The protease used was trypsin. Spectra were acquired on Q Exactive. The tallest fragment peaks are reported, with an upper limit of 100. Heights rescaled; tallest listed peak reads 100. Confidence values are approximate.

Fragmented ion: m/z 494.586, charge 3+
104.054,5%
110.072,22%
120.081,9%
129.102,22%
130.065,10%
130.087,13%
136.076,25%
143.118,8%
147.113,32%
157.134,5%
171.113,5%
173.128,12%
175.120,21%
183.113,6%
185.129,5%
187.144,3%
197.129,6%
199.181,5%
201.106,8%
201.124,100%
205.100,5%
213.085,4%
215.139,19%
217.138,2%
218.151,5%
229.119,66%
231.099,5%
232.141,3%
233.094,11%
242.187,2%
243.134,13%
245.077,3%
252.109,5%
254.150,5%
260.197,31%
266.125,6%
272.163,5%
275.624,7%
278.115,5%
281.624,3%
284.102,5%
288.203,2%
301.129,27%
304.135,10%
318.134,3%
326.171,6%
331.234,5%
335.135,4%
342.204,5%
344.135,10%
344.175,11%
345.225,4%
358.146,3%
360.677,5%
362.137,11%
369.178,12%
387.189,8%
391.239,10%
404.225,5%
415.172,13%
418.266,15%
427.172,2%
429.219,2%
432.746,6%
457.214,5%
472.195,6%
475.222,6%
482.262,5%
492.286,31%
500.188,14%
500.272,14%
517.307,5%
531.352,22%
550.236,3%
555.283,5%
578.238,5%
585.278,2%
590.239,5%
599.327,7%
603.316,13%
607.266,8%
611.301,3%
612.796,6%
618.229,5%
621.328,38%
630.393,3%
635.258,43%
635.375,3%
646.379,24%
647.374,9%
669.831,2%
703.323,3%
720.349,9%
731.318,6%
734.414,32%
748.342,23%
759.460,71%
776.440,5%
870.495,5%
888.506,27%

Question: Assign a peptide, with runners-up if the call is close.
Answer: YHNYGILETMIK (prob. 99%)

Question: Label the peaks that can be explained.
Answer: 147.113 -> y1+; 260.197 -> y2+; 391.239 -> y3+; 492.286 -> y4+; 621.328 -> y5+; 734.414 -> y6+; 301.129 -> b2+; 415.172 -> b3+; 578.238 -> b4+; 635.258 -> b5+; 318.134 -> b5++; 748.342 -> b6+; 129.102 -> y1-H2O+; 130.087 -> y1-NH3+; 242.187 -> y2-H2O+; 603.316 -> y5-H2O+; 618.229 -> b5-NH3+; 731.318 -> b6-NH3+; 607.266 -> a5+; 720.349 -> a6+; 335.135 -> internal NYG; 362.137 -> internal ETM; 472.195 -> internal HNYG; 475.222 -> internal LETM; 104.054 -> immonium M; 110.072 -> immonium H; 136.076 -> immonium Y

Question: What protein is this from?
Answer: Monooxygenase (FRAAL2518, Q0RMT2), residues 268 to 279.

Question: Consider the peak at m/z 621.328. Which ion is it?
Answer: m/z: 621.328 | Ion: y5+ | Description: the last 5 residues (ETMIK), charge 1+

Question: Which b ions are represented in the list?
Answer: b2, b3, b4, b5 and b6.